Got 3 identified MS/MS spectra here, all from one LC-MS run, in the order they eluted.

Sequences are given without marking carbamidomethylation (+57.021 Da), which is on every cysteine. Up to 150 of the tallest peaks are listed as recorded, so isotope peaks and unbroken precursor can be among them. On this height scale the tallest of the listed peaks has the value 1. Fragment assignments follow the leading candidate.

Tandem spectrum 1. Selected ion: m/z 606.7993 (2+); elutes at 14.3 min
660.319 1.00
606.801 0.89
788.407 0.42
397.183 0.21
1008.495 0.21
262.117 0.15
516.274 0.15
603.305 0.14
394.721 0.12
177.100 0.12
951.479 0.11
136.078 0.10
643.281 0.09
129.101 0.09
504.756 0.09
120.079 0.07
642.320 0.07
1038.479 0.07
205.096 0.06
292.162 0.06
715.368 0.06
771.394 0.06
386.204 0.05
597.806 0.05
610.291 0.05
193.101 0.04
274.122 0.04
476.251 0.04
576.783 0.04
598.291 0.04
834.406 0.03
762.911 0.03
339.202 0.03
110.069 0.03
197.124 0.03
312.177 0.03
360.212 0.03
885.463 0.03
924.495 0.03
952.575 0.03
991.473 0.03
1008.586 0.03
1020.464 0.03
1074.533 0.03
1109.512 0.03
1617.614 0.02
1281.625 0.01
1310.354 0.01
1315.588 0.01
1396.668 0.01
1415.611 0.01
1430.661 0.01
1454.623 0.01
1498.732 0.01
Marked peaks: 312.177 = y2, 516.274 = y4, 603.305 = y5, 660.319 = y6, 788.407 = y7, 951.479 = y8, 476.251 = y8(2+), 1008.495 = y9, 504.756 = y9(2+), 205.096 = b2, 262.117 = b3, 610.291 = b6, 1038.479 = b10, 642.320 = y6-18, 643.281 = y6-17, 771.394 = y7-17, 386.204 = y7-17(2+), 991.473 = y9-17, 1020.464 = b10-18, 177.100 = a2, 598.291 = prec-17(2+), 606.801 = prec(2+), 292.162 = internal YK, 110.069 = imm. H, 120.079 = imm. F, 136.078 = imm. Y
Leading candidate: GFGYKGSGFHR
Posterior probability: 99%
Theoretical neutral mass: 1211.5836 Da
Intensity explained: 79%
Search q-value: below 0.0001
Order taken from the database: G1-F2, G8-F9

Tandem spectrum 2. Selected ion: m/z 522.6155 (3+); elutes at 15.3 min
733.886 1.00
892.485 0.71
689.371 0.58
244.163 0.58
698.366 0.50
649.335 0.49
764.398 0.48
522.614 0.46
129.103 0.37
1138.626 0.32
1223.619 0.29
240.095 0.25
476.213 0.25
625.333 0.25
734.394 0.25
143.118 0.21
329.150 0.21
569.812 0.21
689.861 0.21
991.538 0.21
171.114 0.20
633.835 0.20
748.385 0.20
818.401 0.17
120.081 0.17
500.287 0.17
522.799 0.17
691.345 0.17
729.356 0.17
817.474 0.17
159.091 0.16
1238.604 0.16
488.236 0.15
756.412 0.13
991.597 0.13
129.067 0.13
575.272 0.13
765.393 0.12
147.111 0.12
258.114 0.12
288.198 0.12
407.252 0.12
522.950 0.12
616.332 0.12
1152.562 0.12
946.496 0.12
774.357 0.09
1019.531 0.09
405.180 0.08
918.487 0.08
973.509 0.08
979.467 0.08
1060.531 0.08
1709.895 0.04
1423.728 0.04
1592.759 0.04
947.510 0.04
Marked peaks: 147.111 = y1, 244.163 = y2, 764.398 = y6, 892.485 = y7, 991.538 = y8, 1138.626 = y9, 569.812 = y9(2+), 633.835 = y10(2+), 698.366 = y11(2+), 733.886 = y12(2+), 171.114 = b2, 575.272 = b5, 625.333 = y10-17(2+), 689.371 = y11-18(2+), 689.861 = y11-17(2+), 143.118 = a2, 522.614 = prec(3+), 476.213 = internal AEQF, 120.081 = imm. F, 522.950 = prec(3+) iso1, 734.394 = y12(2+) iso1
Leading candidate: VAEQFVKDKNYPK
Posterior probability: 99%
Theoretical neutral mass: 1564.8249 Da
Intensity explained: 58%
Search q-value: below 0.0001
Order taken from the database: D8-Y11

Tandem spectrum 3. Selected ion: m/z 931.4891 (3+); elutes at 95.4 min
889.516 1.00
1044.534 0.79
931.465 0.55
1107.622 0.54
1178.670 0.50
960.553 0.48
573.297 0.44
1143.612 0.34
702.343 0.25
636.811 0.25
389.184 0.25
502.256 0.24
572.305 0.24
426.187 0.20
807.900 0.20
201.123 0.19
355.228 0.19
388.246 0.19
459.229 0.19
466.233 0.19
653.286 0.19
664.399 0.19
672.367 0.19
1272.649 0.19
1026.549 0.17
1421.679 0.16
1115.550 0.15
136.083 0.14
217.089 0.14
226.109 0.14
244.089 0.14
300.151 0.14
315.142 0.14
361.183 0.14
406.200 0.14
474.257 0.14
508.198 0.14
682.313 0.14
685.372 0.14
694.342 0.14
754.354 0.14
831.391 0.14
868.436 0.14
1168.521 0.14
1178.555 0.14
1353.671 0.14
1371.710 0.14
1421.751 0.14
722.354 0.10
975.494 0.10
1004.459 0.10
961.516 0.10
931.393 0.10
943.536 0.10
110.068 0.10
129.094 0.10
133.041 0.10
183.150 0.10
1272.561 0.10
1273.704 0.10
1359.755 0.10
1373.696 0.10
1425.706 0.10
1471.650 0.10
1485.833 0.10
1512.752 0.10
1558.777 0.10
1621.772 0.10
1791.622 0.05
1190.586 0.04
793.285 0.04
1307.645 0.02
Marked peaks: 664.399 = y6, 889.516 = y8, 960.553 = y9, 1107.622 = y10, 1178.670 = y11, 1421.751 = y13, 466.233 = b9(2+), 1044.534 = b10, 1143.612 = b11, 572.305 = b11(2+), 1272.649 = b12, 1371.710 = b13, 807.900 = b15(2+), 201.123 = y2-17, 943.536 = y9-17, 1026.549 = b10-18, 389.184 = internal PQY, 459.229 = internal MDLV
Leading candidate: AGLSLKDMDLVEVNEAFAPQYLAVAK
Posterior probability: 90%
Theoretical neutral mass: 2791.4466 Da
Intensity explained: 43%
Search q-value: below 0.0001
Order taken from the database: A1-D9, N14-E15, P19-Q20, Y21-K26

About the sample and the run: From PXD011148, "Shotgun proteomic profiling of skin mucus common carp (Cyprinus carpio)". The sample originates from Cyprinus carpio. Mucus solubilized in urea/thiourea/CHAPS lysis buffer, sonicated; 1D SDS-PAGE, silver staining, in-gel trypsin digestion; nano-LC on a 25 cm PepMap C18 column, TripleTOF 5600+ with IDA library runs and SWATH quantification. Sample details: material: skin mucus; treatment: non-exposed control; group: non-exposed control. The sample was digested using trypsin. Instrument for these spectra: TripleTOF 5600.